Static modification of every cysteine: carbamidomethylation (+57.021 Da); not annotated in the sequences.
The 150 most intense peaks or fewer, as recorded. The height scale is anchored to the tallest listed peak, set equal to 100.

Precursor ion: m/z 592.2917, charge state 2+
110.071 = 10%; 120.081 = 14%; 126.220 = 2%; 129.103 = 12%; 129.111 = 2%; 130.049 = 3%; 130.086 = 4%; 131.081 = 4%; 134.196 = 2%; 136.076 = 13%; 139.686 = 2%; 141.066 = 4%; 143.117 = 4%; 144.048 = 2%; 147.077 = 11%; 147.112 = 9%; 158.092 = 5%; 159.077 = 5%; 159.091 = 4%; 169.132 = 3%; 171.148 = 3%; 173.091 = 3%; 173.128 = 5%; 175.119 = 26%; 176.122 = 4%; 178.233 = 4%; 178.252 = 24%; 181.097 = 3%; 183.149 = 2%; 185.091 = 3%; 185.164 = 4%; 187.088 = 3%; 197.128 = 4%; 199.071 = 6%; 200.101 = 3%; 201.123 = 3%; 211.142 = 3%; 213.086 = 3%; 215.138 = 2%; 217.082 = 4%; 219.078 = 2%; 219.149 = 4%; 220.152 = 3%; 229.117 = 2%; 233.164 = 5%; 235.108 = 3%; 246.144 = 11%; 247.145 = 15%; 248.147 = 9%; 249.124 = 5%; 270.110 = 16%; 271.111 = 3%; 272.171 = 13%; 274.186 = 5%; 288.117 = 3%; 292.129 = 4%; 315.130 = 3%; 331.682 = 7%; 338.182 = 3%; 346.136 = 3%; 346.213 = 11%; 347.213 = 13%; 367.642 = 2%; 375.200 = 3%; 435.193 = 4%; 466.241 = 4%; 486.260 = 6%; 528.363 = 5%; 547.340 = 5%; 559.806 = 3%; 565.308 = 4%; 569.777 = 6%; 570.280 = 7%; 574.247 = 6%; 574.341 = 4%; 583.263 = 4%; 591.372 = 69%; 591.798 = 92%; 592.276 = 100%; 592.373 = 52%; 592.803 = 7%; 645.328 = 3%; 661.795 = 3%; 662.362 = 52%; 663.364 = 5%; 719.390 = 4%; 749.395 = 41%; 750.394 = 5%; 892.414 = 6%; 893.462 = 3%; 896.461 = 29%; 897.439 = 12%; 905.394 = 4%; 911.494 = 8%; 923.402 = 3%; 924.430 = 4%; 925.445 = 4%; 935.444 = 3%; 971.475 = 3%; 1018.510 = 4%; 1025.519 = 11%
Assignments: 662.36 -> y5 | 749.40 -> y6 | 896.46 -> y7 | 175.12 -> y1 | 270.11 -> b3-H2O | 120.08 -> immonium F | 136.08 -> immonium Y | 1025.52 -> y8 | 331.68 -> y5^2+ | 199.07 -> int(SE-H2O) | 663.36 -> y5 isotope | 159.08 -> b2 | 750.39 -> y6 isotope | 158.09 -> y1-NH3 | 176.12 -> y1 isotope | 131.08 -> a2 | 466.24 -> y3 | 217.08 -> int(SE) | 565.31 -> y4 | 197.13 -> int(PV) | 141.07 -> b2-H2O | 292.13 -> int(QY) | 435.19 -> b4 | 645.33 -> y5-NH3 | 288.12 -> b3 | 185.09 -> int(SP) | 375.20 -> y6^2+ | 271.11 -> b3-H2O isotope | 338.18 -> y2 | 169.13 -> int(PV-CO) | 235.11 -> int(FS)
Plausible peptides:
- ASEFSPVQYR: 0.99
Mods: none
Precursor mass error: +1.6 ppm
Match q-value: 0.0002
Termini: one end was not made by the enzyme

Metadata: The sample was obtained from Moorella thermoacetica ATCC 39073. Proteins extracted with 1% SDS and 8 M urea, sonicated, trypsin digested, C18 spin column cleanup; EASY-nano-LC 1200 coupled to Orbitrap Fusion Lumos, DDA, label-free. Sample details: strain: ATCC 39073. The enzyme used for digestion was trypsin. MS instrument: Orbitrap Fusion Lumos | fragmentation: HCD.